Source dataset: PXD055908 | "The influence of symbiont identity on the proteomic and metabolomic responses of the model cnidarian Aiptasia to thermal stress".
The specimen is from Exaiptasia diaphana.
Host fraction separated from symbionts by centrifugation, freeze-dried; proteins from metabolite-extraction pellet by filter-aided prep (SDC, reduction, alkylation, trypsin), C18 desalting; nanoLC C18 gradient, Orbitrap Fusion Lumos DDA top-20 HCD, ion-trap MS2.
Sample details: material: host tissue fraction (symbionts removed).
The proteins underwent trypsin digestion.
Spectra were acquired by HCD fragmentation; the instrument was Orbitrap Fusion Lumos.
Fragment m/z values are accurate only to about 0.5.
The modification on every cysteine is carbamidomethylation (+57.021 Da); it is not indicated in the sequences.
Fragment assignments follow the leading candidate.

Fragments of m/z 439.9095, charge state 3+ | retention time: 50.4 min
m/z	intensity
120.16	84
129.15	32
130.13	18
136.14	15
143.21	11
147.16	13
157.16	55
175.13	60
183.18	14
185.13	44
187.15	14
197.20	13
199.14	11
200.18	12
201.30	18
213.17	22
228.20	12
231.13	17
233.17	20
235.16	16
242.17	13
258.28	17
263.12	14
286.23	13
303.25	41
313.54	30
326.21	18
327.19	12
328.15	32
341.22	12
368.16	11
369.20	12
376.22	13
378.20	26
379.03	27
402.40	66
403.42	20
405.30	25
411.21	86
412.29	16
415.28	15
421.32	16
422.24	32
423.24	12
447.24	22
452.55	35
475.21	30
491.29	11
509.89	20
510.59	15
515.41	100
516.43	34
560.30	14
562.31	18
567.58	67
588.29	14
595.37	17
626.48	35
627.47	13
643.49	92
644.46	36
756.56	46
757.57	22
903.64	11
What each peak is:
m/z 120.16: imm F
m/z 157.16: a2 or y1-H2O
m/z 175.13: y1
m/z 185.13: b2
m/z 258.28: y4²⁺
m/z 286.23: y2-NH3
m/z 303.25: y2
m/z 379.03: y6²⁺
m/z 402.40: y3 or b7²⁺
m/z 411.21: y10³⁺
m/z 415.28: b4
m/z 452.55: y7²⁺
m/z 509.89: y8²⁺
m/z 515.41: y4
m/z 516.43: y4 13C
m/z 562.31: b5
m/z 567.58: y9²⁺
m/z 643.49: y5
m/z 644.46: y5 13C
m/z 756.56: y6
m/z 757.57: y6 13C
m/z 903.64: y7
Matches:
1. SPDDFLQLVKR (prob. 99%)
Modifications: none
Formula: C59H96N16O18
Calculated monoisotopic mass: 1316.7089 Da
Intensity explained: 57%
Bond coverage: 9 of 10
Protein match: Glutamate dehydrogenase (A0A913XDK2)
Protein positions: 8-18
Measured neutral mass: 1316.707 Da